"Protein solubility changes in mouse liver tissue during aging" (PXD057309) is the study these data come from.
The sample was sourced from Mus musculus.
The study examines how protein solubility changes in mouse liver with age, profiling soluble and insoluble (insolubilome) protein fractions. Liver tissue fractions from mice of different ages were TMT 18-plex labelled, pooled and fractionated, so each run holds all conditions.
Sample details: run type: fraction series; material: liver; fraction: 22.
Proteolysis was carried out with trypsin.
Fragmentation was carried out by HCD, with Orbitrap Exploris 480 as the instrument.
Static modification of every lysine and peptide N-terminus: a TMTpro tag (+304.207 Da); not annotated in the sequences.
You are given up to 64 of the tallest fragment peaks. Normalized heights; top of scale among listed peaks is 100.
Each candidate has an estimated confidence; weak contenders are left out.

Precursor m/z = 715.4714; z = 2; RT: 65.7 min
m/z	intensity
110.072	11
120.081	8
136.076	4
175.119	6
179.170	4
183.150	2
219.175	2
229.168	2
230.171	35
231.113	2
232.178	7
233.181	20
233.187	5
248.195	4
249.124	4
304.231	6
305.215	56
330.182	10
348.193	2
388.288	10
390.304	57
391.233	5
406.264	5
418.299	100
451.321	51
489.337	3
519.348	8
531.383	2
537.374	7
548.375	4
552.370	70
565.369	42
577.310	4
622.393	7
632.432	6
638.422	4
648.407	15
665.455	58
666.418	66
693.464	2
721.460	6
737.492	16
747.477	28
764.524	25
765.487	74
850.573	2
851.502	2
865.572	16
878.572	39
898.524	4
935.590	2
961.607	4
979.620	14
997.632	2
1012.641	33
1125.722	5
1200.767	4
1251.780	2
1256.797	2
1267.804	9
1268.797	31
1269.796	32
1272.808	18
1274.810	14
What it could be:
1. IFTVITK: almost certain
Modifications: only the fixed ones
Precursor error: +5.7 ppm
Share of listed intensity explained: 73%
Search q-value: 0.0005
Observed mass: 1428.928 Da
Order taken from the database: none
Annotated peaks:
m/z 120.081: F immonium
m/z 231.113: int. FT-H2O
m/z 249.124: int. FT
m/z 305.215: whole tag
m/z 330.182: int. FTV-H2O
m/z 348.193: int. FTV
m/z 390.304: a1+
m/z 418.299: b1+
m/z 451.321: y1+
m/z 537.374: a2+
m/z 552.370: y2+
m/z 565.369: b2+
m/z 638.422: a3+
m/z 648.407: b3-H2O+
m/z 665.455: y3+
m/z 666.418: b3+
m/z 737.492: a4+
m/z 747.477: b4-H2O+
m/z 764.524: y4+
m/z 765.487: b4+
m/z 850.573: a5+
m/z 865.572: y5+
m/z 878.572: b5+
m/z 961.607: b6-H2O+
m/z 979.620: b6+
m/z 1012.641: y6+